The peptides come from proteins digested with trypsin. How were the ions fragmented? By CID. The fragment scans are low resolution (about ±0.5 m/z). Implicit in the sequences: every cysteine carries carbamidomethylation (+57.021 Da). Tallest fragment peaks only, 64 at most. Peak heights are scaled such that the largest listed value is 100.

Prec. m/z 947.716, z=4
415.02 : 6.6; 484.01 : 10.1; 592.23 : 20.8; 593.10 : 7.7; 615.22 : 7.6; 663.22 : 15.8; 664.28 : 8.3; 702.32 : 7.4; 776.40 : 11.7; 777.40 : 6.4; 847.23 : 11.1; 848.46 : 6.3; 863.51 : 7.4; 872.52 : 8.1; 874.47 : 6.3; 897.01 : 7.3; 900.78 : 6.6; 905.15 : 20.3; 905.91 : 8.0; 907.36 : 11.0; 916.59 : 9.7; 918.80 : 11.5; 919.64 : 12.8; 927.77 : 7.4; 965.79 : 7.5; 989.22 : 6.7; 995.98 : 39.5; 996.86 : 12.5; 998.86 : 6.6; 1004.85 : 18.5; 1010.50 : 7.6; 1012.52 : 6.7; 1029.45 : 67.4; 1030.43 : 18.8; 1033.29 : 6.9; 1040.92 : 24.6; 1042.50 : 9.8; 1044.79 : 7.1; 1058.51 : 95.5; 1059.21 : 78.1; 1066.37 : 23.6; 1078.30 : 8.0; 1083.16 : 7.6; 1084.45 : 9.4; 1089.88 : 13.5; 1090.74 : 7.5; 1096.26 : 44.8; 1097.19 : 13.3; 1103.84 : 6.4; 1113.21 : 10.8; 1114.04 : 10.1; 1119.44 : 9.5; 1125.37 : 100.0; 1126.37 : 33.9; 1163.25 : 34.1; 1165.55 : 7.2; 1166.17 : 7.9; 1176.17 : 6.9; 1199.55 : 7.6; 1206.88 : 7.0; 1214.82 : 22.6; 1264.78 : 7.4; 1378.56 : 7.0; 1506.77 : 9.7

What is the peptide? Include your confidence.
GLMISLSTDDPMQFHFTKEPLMEEYAIAAQVFK (near certain, 99%)

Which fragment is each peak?
m/z 415.02: b4
m/z 592.23: y5
m/z 593.10: y5 M+1
m/z 615.22: b6
m/z 663.22: y6
m/z 664.28: y6 M+1
m/z 702.32: b7
m/z 776.40: y7
m/z 777.40: y7 M+1
m/z 847.23: y8
m/z 995.98: y25+++
m/z 1004.85: b26+++
m/z 1010.50: y9
m/z 1029.45: y26+++
m/z 1033.29: b10
m/z 1042.50: b27+++
m/z 1058.51: y18++ or y27+++
m/z 1066.37: b28+++
m/z 1089.88: b19++ or b29+++
m/z 1096.26: y28+++
m/z 1125.37: y29+++
m/z 1163.25: y30+++
m/z 1214.82: b32+++
m/z 1506.77: b26++

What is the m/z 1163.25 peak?
The peak at m/z 1163.25 is assigned to y30+++, which represents the last 30 residues (ISLSTDDPMQFHFTKEPLMEEYAIAAQVFK), charge 3+.

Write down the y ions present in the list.
y5, y6, y7, y8, y9, y25, y26, y28, y29 and y30.